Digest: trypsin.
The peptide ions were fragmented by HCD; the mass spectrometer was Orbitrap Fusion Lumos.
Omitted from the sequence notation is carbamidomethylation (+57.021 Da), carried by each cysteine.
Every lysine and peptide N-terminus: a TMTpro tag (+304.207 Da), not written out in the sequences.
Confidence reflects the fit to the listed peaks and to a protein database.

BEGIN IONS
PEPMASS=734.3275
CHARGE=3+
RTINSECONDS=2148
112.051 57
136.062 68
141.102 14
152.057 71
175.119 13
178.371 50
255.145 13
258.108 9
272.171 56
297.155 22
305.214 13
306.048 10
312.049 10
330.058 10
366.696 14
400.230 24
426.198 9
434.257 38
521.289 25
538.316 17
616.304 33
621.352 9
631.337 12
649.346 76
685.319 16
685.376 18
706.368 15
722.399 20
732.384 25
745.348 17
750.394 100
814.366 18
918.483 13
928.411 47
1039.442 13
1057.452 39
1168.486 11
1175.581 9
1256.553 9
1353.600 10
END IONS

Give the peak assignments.
175.119 -> y1, 255.145 -> y2-NH3, 258.108 -> internal-QE, 272.171 -> y2, 297.155 -> internal-PAQ, 305.214 -> whole tag, 400.230 -> y3, 426.198 -> internal-PAQE, 434.257 -> b1, 521.289 -> b2, 616.304 -> y5, 621.352 -> a3, 631.337 -> b3-H2O, 649.346 -> b3, 722.399 -> a4, 732.384 -> b4-H2O, 745.348 -> y6, 750.394 -> b4, 814.366 -> y7-H3PO4, 918.483 -> b6, 928.411 -> y8-H3PO4, 1057.452 -> y9-H3PO4, 1175.581 -> b8, 1256.553 -> y11-H3PO4, 1353.600 -> y12-H3PO4

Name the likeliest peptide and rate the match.
ESQTPAQENS(+79.97)ESEQPR, probability 99%

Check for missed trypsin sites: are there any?
None.

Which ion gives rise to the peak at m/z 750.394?
Identity of m/z 750.394: b4 - the first 4 residues (ESQT), charge 1+.

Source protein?
Transcription termination factor 1 (Ttf1, Q62187), residues 128 to 143.